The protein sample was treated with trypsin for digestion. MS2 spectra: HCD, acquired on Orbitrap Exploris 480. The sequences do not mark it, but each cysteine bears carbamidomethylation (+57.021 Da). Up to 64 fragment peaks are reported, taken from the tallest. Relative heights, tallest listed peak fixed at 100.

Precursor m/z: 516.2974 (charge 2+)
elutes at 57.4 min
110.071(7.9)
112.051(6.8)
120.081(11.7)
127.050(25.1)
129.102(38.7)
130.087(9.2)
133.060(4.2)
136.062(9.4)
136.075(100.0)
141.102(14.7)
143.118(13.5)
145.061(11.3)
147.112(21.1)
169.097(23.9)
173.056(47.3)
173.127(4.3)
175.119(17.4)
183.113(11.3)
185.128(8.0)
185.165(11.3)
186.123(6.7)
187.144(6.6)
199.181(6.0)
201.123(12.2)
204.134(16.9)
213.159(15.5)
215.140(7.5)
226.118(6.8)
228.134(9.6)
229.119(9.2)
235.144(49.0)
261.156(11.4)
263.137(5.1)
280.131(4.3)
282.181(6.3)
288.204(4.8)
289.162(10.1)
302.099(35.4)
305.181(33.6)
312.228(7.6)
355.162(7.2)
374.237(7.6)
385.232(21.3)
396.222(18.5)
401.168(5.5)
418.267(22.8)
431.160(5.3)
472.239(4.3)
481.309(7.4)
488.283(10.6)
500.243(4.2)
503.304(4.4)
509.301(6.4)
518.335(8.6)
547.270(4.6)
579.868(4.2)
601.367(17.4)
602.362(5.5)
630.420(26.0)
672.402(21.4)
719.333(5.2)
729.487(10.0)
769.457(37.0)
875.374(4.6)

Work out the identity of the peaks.
| m/z | ion |
|---|---|
| 129.10 | y1-H2O |
| 130.09 | y1-NH3 |
| 136.08 | immonium Y |
| 147.11 | y1 |
| 235.14 | a2 |
| 261.16 | y2 |
| 263.14 | b2 |
| 282.18 | int. PAI |
| 374.24 | y3 |
| 385.23 | y7^2 |
| 396.22 | int. PAIN |
| 488.28 | y4 |
| 601.37 | y5 |
| 672.40 | y6 |
| 769.46 | y7 |

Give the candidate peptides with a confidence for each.
VYPAINLNK
Certainty: very high
Alternatives: none

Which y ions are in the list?
y1, y2, y3, y4, y5, y6 and y7.

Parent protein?
Transcription termination factor Rho (rho, Q1LLG2), residues 354 to 362.

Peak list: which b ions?
b2.